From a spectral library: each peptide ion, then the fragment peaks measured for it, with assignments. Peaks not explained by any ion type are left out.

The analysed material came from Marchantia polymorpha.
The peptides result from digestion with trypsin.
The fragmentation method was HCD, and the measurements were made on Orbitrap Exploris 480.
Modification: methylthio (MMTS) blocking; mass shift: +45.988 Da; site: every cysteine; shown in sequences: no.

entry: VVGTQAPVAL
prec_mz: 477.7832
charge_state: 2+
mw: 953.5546
masses: [132.1017, 171.1489, 199.1438, 203.1387, 268.1649, 269.1238, 287.1341, 339.2026, 358.1710, 386.2032, 399.2596, 467.2613, 485.2705, 528.3135, 538.2972, 556.3076, 635.3479, 653.3597, 752.4297]
heights: [100, 35, 15, 60, 17, 9, 11, 7, 16, 6, 12, 6, 7, 6, 24, 41, 8, 9, 9]
label: ["y1", "a2", "b2", "y2", "int. APV", "int. GTQ-18", "int. GTQ", "b4-18", "int. GTQA", "int. VGTQ", "y4", "b5-18", "b5", "a6", "b6-18", "b6", "b7-18", "b7", "b8"]
How sure: 0.99

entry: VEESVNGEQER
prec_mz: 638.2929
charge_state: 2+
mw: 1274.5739
masses: [175.1189, 187.1073, 199.0709, 201.1233, 217.0818, 229.1180, 241.0816, 259.0917, 358.1611, 415.1927, 427.1817, 432.2189, 561.2632, 618.2821, 715.3013, 732.3256, 831.3935, 901.4039, 918.4252, 1029.4581, 1030.4468, 1047.4679, 1158.4912, 1159.4943, 1176.5084]
heights: [13, 5, 10, 75, 4, 81, 6, 8, 7, 5, 17, 13, 5, 44, 16, 100, 40, 5, 62, 12, 9, 93, 5, 6, 20]
label: ["y1", "int. SV", "int. ES-18", "a2", "int. ES", "b2", "int. EE-18", "int. EE", "b3", "y3-17", "b4-18", "y3", "y4", "y5", "y6-17", "y6", "y7", "y8-17", "y8", "y9-18", "y9-17", "y9", "y10-18", "y10-17", "y10"]
How sure: 0.99

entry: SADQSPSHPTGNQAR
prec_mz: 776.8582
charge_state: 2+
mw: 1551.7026
masses: [131.0816, 159.0763, 175.1185, 244.0933, 409.1844, 440.7227, 489.1929, 532.7630, 545.2795, 576.2796, 631.7960, 640.3099, 697.8234, 743.3770, 768.3426, 782.3423, 810.3359, 880.4356, 967.4680, 1064.5223, 1151.5496]
heights: [7, 10, 9, 8, 5, 12, 6, 11, 5, 11, 11, 8, 11, 100, 11, 13, 11, 12, 6, 59, 12]
label: ["a2", "b2", "y1", "int. DQ", "int. SPSH", "y8^2+", "b5", "y10^2+", "y5", "y11^2+", "y12-17^2+", "y12^2+", "y13^2+", "y7", "precursor-17^2+", "a8", "b8", "y8", "y9", "y10", "y11"]
How sure: 0.99

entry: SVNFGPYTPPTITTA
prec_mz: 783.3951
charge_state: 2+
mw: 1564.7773
masses: [120.0806, 136.0755, 155.0814, 159.1125, 171.1127, 173.0918, 175.1075, 185.0917, 187.1074, 191.1024, 199.1075, 203.1023, 215.1387, 233.1280, 234.1224, 261.1230, 262.1179, 274.1395, 278.1495, 283.1400, 292.1505, 296.1598, 301.1499, 318.1441, 319.1402, 344.1600, 362.1703, 409.2437, 419.1914, 420.2245, 448.2186, 487.2289, 505.2392, 510.2922, 603.3335, 611.3391, 682.3784, 700.3865, 848.3935, 849.3741, 866.4023]
heights: [12, 17, 4, 28, 5, 8, 14, 6, 23, 38, 7, 24, 5, 20, 17, 10, 14, 5, 16, 6, 10, 14, 37, 6, 6, 10, 10, 21, 6, 5, 7, 7, 7, 22, 7, 8, 8, 100, 10, 10, 10]
label: ["imm(F)", "imm(Y)", "int. GP", "a2", "int. TP-28", "y2-18", "int. TT-28", "int. TT-18", "b2", "y2", "int. TP", "int. TT", "int. TI", "int. PY-28", "int. NF-28", "int. PY", "int. NF", "y3-18", "int. TPP-18", "b3-18", "y3", "int. TPP", "b3", "int. GPY", "int. NFG", "int. PYT-18", "int. PYT", "int. PPTI", "int. GPYT", "a4", "b4", "b5-18", "b5", "int. PPTIT", "y6", "int. PPTITT", "y7-18", "y7", "b8-18", "b8-17", "b8"]
How sure: 0.99

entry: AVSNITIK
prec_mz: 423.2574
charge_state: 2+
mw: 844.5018
masses: [129.1021, 130.0861, 143.1177, 147.1127, 159.1126, 169.0967, 171.1127, 187.1075, 187.1438, 197.1283, 202.0820, 215.1388, 228.1341, 260.1967, 315.1659, 354.1763, 355.1609, 361.2440, 372.1888, 416.2132, 474.3286, 588.3698, 657.3911, 675.4025, 774.4716]
heights: [15, 10, 100, 22, 39, 2, 18, 53, 3, 3, 17, 4, 11, 16, 9, 2, 3, 15, 3, 15, 6, 4, 3, 50, 4]
label: ["y1-18", "y1-17", "a2", "y1", "int. VS-28", "int. VS-18", "b2", "int. VS", "int. IT-28", "int. IT-18", "int. SN", "int. IT", "int. NI", "y2", "int. SNI", "b4-18", "b4-17", "y3", "b4", "int. SNIT", "y4", "y5", "y6-18", "y6", "y7"]
How sure: 0.99